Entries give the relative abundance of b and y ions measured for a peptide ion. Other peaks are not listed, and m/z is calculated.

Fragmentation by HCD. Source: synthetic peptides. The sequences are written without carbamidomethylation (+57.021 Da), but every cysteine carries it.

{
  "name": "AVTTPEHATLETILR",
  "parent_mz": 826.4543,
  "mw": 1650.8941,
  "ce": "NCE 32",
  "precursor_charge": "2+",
  "MZ": [1481.796, 1380.748, 1279.700, 1251.622, 1182.648, 1150.574, 1053.605, 916.546, 908.447, 845.509, 807.400, 790.936, 744.461, 741.402, 736.362, 690.878, 640.354, 599.304, 591.828, 527.306, 502.335, 470.261, 401.287, 373.208, 288.203, 272.160, 175.119, 171.113],
  "rel": [762, 723, 9399, 107, 1262, 256, 3037, 4851, 243, 3936, 538, 559, 1133, 2515, 514, 2693, 10000, 75, 515, 3792, 1403, 76, 208, 326, 335, 1586, 944, 2429],
  "annotation": ["y13", "y12", "y11", "b12", "y10", "b11", "y9", "y8", "b9", "y7", "b8", "y14^2+", "y6", "y13^2+", "b7", "y12^2+", "y11^2+", "b6", "y10^2+", "y9^2+", "y4", "b5", "y3", "b4", "y2", "b3", "y1", "b2"]
}

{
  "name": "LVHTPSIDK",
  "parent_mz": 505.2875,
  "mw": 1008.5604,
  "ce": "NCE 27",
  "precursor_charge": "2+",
  "MZ": [863.462, 797.415, 660.356, 635.351, 559.309, 451.266, 448.745, 399.211, 350.219, 262.140, 213.160, 147.113],
  "rel": [533, 1399, 1459, 241, 1082, 419, 483, 5488, 1030, 418, 10000, 1266],
  "annotation": ["b8", "y7", "y6", "b6", "y5", "b4", "y8^2+", "y7^2+", "b3", "y2", "b2", "y1"]
}

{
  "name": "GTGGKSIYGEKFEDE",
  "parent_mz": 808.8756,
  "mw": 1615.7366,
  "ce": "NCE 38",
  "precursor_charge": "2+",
  "MZ": [1458.675, 1225.621, 1216.537, 1129.505, 1078.553, 1016.421, 950.458, 853.357, 821.415, 796.336, 764.394, 735.349, 677.836, 667.293, 613.314, 601.330, 539.780, 539.198, 488.246, 401.214, 273.119, 263.087, 216.098, 159.076, 148.060],
  "rel": [229, 315, 1392, 820, 988, 3359, 3911, 3440, 1215, 1014, 2988, 994, 682, 7900, 1992, 4978, 224, 1564, 9312, 7959, 3923, 10000, 1098, 5156, 6074],
  "annotation": ["y13", "b12", "y10", "y9", "b11", "y8", "b10", "y7", "b9", "y6", "b8", "b14^2+", "b13^2+", "y5", "b12^2+", "b7", "b11^2+", "y4", "b6", "b5", "b4", "y2", "b3", "b2", "y1"]
}

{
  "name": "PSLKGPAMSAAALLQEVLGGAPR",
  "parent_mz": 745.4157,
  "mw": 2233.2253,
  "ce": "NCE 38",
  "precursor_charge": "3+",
  "MZ": [1223.711, 1195.650, 1152.674, 1082.566, 1039.589, 1011.529, 940.492, 926.505, 798.447, 782.423, 669.404, 651.382, 570.336, 541.787, 506.268, 470.750, 457.252, 435.231, 400.230, 343.209, 298.176, 272.172, 242.150, 185.092, 175.119],
  "rel": [726, 1482, 1234, 2471, 5117, 1564, 833, 8350, 6147, 1548, 5229, 1026, 6738, 2061, 4355, 3574, 10000, 1109, 2310, 579, 671, 3403, 2310, 943, 3691],
  "annotation": ["y12", "b13", "y11", "b12", "y10", "b11", "b10", "y9", "y8", "b8", "y7", "b7", "y6", "b12^2+", "b11^2+", "b10^2+", "y5", "b9^2+", "y4", "y3", "b3", "y2", "b5^2+", "b2", "y1"]
}

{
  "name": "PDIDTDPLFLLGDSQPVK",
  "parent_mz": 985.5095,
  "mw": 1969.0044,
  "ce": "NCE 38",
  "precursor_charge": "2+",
  "MZ": [1313.746, 1103.609, 956.541, 867.409, 843.457, 730.373, 673.352, 657.273, 558.325, 542.246, 471.293, 441.198, 343.234, 326.171, 246.181, 213.087, 147.113],
  "rel": [1381, 507, 886, 354, 1142, 1647, 537, 1556, 1832, 365, 1611, 2793, 4241, 2418, 282, 10000, 1290],
  "annotation": ["y12", "y10", "y9", "b8", "y8", "y7", "y6", "b6", "y5", "b5", "y4", "b4", "y3", "b3", "y2", "b2", "y1"]
}

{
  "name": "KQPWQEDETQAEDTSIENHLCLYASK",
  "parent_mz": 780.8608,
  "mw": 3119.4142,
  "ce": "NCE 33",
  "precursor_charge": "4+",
  "MZ": [1434.705, 1347.673, 1270.570, 1270.553, 1234.589, 1142.511, 1105.546, 1041.464, 991.503, 925.933, 912.421, 890.415, 854.444, 825.893, 797.394, 768.380, 741.360, 735.828, 717.856, 674.340, 668.352, 635.789, 617.798, 581.329, 571.759, 553.277, 540.293, 521.235, 496.255, 468.245, 412.201, 354.214, 305.182, 270.650, 257.161, 234.145, 147.113],
  "rel": [2307, 1308, 1964, 1964, 5776, 2247, 4417, 6269, 3728, 9142, 5407, 8627, 4105, 6928, 2042, 7526, 5607, 1033, 4814, 4601, 3419, 839, 2732, 2067, 1914, 2351, 2821, 1399, 1541, 6451, 6088, 804, 7955, 802, 5784, 10000, 5940],
  "annotation": ["y12", "y11", "b10", "b21^2+", "y10", "b9", "y9", "b8", "y8", "y16^2+", "b7", "y15^2+", "y7", "y14^2+", "b6", "y13^2+", "y6", "b12^2+", "y12^2+", "y11^2+", "b5", "b10^2+", "y10^2+", "y5", "b9^2+", "y9^2+", "b4", "b8^2+", "y8^2+", "y4", "y10^3+", "b3", "y3", "b4^2+", "b2", "y2", "y1"]
}

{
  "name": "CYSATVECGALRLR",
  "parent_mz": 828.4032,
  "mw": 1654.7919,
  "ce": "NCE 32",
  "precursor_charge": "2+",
  "MZ": [974.520, 845.477, 748.388, 666.856, 423.242, 411.133, 324.101, 175.119],
  "rel": [2157, 2595, 2310, 2888, 2749, 3560, 3591, 10000],
  "annotation": ["y8", "y7", "y13^2+", "y12^2+", "y7^2+", "b3", "b2", "y1"]
}

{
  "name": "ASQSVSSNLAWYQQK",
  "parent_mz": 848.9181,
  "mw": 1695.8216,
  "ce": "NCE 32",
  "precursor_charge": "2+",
  "MZ": [1410.701, 1323.669, 1294.606, 1224.601, 1137.569, 1050.537, 945.464, 936.494, 874.427, 823.410, 752.373, 566.293, 560.267, 473.235, 403.230, 374.167, 287.135, 275.171, 159.076, 147.113],
  "rel": [2476, 2184, 316, 10000, 3782, 1732, 440, 1677, 540, 4973, 6265, 8306, 316, 1343, 2488, 2922, 1216, 2365, 662, 1058],
  "annotation": ["y12", "y11", "b12", "y10", "y9", "y8", "b10", "y7", "b9", "y6", "y5", "y4", "b6", "b5", "y3", "b4", "b3", "y2", "b2", "y1"]
}

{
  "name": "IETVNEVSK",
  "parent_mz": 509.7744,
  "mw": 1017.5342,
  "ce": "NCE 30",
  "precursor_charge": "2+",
  "MZ": [905.457, 776.415, 675.367, 576.299, 243.134, 234.145, 147.113],
  "rel": [2018, 9126, 3059, 3025, 5869, 1675, 10000],
  "annotation": ["y8", "y7", "y6", "y5", "b2", "y2", "y1"]
}

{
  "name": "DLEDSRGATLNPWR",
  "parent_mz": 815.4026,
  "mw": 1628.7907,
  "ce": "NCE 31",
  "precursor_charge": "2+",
  "MZ": [1455.686, 1172.554, 914.484, 786.426, 757.889, 716.321, 636.826, 579.312, 458.251, 229.118, 175.119],
  "rel": [393, 1793, 1458, 270, 5239, 227, 1688, 10000, 1083, 363, 2227],
  "annotation": ["b13", "b11", "y8", "y6", "y13^2+", "b6", "y11^2+", "y10^2+", "y3", "b2", "y1"]
}